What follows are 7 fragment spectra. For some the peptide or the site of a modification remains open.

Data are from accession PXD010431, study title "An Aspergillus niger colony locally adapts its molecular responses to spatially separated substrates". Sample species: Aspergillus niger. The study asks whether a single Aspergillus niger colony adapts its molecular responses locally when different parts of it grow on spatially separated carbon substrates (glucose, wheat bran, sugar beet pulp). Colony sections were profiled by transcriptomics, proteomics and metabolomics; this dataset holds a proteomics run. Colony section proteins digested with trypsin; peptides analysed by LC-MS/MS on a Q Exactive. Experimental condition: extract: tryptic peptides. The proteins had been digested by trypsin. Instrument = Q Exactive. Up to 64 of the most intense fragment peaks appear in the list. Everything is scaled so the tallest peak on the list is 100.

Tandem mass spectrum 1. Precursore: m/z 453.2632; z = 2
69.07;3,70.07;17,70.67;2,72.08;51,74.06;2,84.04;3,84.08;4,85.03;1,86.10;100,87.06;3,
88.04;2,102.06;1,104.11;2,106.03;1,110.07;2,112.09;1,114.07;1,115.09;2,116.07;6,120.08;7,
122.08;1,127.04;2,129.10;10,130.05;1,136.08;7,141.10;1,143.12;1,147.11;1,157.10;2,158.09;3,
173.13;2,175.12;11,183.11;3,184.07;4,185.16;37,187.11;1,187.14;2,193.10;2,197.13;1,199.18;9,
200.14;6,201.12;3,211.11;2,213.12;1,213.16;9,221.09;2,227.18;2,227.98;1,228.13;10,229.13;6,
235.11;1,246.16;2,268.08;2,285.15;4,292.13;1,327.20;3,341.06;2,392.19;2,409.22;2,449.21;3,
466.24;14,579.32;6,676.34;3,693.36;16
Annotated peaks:
175.12  y1
246.16  y2
409.22  y3
466.24  y4
579.32  y5
693.36  y6
213.16  b2
327.20  b3
158.09  y1-NH3
229.13  y2-NH3
392.19  y3-NH3
449.21  y4-NH3
676.34  y6-NH3
185.16  a2
193.10  GY-CO internal
200.14  IN-CO internal
221.09  GY internal
228.13  IN internal
235.11  YA internal
285.15  NLG internal
292.13  GYA internal
72.08  imm V
86.10  imm L/I
87.06  imm N
112.09  imm R-NH3
136.08  imm Y
Peptide call: VINLGYAR (0.99)
Monoisotopic mass: 904.5131 Da
Backbone bonds with an ion: 6 of 7
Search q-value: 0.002
Precursor neutral mass: 904.512 Da

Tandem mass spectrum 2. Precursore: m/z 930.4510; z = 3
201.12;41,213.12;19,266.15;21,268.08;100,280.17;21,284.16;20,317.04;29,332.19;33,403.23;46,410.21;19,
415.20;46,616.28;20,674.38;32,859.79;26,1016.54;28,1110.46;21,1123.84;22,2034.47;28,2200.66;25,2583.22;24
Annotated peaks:
332.19  y3
403.23  y4
674.38  y7
1016.54  y11
415.20  b3
201.12  a2
266.15  PVS-H2O internal
284.16  PVS internal
Peptide call: EVWITETGWPVSGDSQGDAVASIANAK selected as M+1 (0.60); alternatively other (0.40)
Precursor neutral mass: 2788.331 Da (M+1 peak)

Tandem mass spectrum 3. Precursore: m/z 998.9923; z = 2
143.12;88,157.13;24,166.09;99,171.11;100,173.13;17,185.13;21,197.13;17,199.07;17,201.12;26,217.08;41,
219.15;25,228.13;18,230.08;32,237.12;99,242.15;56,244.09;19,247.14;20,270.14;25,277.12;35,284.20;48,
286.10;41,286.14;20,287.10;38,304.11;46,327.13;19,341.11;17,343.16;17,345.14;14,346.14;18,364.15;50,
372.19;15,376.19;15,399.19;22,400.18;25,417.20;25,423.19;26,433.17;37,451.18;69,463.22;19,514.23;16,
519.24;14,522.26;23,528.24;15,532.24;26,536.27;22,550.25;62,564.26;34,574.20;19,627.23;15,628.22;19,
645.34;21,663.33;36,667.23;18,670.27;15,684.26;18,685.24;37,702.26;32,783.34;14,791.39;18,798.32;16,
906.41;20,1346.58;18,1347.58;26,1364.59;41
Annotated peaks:
166.09  y1
237.12  y2
201.12  b2
417.20  b4
564.26  b5
663.33  b6
791.39  b7
906.41  b8
1364.59  b13
270.14  b3-H2O
399.19  b4-H2O
1346.58  b13-H2O
1347.58  b13-NH3
173.13  a2
536.27  a5
242.15  GLA internal
284.20  GLL internal
286.10  SSE-H2O internal
286.14  DGL internal
287.10  NDG internal
304.11  SSE internal
327.13  QDT-H2O internal
343.16  VQD internal
345.14  QDT internal
346.14  SEF-H2O internal
364.15  SEF internal
376.19  EFV internal
400.18  NDGL internal
451.18  SSEF internal
463.22  SEFV internal
Peptide call: ISSEFVQDTANDGLLGLAF (0.99)
Monoisotopic mass: 1995.9789 Da
Backbone bonds with an ion: 9 of 18
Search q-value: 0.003
Precursor neutral mass: 1995.970 Da

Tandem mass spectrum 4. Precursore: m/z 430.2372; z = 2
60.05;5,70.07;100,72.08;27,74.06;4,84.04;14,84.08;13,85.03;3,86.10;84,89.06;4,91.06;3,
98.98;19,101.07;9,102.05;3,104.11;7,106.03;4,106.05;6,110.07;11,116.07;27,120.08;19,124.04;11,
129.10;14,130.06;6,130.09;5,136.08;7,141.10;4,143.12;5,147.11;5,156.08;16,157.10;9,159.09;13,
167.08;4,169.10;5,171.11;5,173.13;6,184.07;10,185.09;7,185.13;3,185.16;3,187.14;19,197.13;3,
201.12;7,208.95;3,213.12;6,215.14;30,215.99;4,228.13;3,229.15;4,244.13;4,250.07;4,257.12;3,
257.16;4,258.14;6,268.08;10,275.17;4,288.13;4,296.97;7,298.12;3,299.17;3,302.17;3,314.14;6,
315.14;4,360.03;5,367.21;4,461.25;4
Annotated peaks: none
Peptide call: no confident match
Precursor neutral mass: 858.460 Da

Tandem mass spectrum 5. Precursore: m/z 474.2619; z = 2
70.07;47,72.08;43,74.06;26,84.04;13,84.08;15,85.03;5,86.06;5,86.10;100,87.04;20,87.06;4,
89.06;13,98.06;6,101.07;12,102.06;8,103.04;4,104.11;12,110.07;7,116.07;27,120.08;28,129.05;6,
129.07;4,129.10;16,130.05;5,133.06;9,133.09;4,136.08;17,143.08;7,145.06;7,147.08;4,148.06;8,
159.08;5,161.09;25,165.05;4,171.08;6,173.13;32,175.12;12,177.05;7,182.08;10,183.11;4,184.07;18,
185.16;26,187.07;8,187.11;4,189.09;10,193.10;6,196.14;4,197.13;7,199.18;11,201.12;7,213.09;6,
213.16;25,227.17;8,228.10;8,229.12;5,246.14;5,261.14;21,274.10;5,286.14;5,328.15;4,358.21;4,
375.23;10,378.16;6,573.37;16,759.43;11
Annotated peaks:
175.12  y1
375.23  y3
573.37  y5
759.43  y7
189.09  b2
358.21  y3-NH3
171.08  b2-H2O
228.10  b3-H2O
74.06  a1
161.09  a2
274.10  SGE internal
286.14  GEV internal
72.08  imm V
84.04  imm E-H2O
86.10  imm L/I
102.06  imm E
Peptide call: TSGEVVSLR (0.50); alternatively other (0.50)
Precursor neutral mass: 946.509 Da

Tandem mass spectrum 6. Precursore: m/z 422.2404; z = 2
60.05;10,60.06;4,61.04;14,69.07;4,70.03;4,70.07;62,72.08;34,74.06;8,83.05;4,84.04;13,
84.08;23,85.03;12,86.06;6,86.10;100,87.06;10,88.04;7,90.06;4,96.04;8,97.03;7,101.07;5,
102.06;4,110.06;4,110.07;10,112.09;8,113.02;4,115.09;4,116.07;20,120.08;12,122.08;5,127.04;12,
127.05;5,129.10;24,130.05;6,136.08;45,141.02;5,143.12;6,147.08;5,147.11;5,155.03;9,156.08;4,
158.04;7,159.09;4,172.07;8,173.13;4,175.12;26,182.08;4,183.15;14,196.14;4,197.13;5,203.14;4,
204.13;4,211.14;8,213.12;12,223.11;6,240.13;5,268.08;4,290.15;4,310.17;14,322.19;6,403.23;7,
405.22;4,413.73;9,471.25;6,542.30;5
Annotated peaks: none
Peptide call: no peptide assigned
Precursor neutral mass: 842.466 Da

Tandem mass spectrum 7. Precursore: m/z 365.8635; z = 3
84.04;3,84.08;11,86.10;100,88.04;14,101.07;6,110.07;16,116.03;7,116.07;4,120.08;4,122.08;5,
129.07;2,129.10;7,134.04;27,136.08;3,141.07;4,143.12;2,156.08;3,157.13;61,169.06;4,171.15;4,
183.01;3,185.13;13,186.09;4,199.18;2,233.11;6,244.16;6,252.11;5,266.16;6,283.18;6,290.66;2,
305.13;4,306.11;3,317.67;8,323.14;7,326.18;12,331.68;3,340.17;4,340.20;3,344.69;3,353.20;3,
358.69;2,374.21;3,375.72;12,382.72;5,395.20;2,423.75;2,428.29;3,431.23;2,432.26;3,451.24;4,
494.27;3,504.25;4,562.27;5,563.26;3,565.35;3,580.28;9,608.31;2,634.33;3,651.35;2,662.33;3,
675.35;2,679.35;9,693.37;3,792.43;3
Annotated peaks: none
Peptide call: no confident match
Precursor neutral mass: 1094.569 Da